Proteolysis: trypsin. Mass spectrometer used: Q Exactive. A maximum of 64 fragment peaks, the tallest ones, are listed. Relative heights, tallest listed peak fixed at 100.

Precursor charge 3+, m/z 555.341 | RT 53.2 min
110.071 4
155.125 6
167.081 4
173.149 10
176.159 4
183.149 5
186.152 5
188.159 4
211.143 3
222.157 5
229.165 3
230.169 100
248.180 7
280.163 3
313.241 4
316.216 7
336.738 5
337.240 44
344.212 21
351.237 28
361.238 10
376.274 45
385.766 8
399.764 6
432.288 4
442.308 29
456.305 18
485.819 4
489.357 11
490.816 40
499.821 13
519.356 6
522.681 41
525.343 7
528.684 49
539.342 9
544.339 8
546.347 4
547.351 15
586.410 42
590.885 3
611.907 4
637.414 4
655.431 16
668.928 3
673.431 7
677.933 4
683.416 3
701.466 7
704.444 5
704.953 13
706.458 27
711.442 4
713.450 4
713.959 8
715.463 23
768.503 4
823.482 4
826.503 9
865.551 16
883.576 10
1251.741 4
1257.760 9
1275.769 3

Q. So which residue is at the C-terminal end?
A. The residue is lysine (K).

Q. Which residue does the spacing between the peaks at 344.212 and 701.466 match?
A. The interval measures 357.254 and matches lysine (K) with a TMT 6/10/11-plex tag, residue mass 357.258.

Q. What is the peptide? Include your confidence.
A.
  (tmt)-NK(tmt)PLS(ph)PIK(tmt): 0.99

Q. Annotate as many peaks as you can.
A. tag ion (230.169) | a1 (316.216) | b1 (344.212) | b2++ (351.237) | y1 (376.274) | b3++ (399.764) | b4++ (456.305) | y2 (489.357) | b5-H3PO4++ (490.816) | precursor-H3PO4+++ (522.681) | b6-H3PO4++ (539.342) | y3 (586.410) | y4-H3PO4 (655.431) | b2 (701.466)

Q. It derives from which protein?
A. Replication factor C subunit 1 (RFC1, P35251), residues 152 to 159.